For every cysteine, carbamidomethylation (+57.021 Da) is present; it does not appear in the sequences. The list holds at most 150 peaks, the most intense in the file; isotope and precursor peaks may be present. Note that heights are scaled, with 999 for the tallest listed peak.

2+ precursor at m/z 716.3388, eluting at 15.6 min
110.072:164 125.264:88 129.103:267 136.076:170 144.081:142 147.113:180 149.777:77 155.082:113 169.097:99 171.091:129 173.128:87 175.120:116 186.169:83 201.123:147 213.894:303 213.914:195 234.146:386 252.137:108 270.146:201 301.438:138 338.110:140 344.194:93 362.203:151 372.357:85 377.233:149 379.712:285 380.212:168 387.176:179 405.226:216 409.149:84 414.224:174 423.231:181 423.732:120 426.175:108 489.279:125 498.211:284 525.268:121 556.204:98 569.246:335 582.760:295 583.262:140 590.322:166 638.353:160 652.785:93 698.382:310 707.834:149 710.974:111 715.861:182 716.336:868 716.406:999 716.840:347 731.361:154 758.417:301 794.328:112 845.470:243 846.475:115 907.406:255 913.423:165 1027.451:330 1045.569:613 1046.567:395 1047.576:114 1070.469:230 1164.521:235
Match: GPLHNCDIYQSK (prob. 0.99)
PTMs: only the fixed ones | Theoretical neutral mass: 1430.6612 Da | Error: +1.3 ppm | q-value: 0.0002 | Taxon: Danio rerio | Measured neutral mass: 1430.663 Da | Stretches of unproven order: G1-P2, C6-D7
Peak identities: 110.072 -> Imm-H, 129.103 -> y1-H2O+, 136.076 -> Imm-Y, 147.113 -> y1+, 155.082 -> b2+, 234.146 -> y2+, 344.194 -> y3-H2O+, 362.203 -> y3+, 377.233 -> a4+, 405.226 -> b4+, 525.268 -> y4+, 582.760 -> y9++, 583.262 -> y9++ 13C, 638.353 -> y5+, 707.834 -> precursor-NH3++, 716.336 -> precursor++, 716.840 -> precursor++ 13C, 794.328 -> b7+, 907.406 -> b8+, 913.423 -> y7+, 1027.451 -> y8+, 1070.469 -> b9+, 1164.521 -> y9+

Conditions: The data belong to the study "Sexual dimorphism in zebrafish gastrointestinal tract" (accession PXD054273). Sample from Danio rerio. The protease used was trypsin. Data were collected with HCD fragmentation on Q Exactive HF.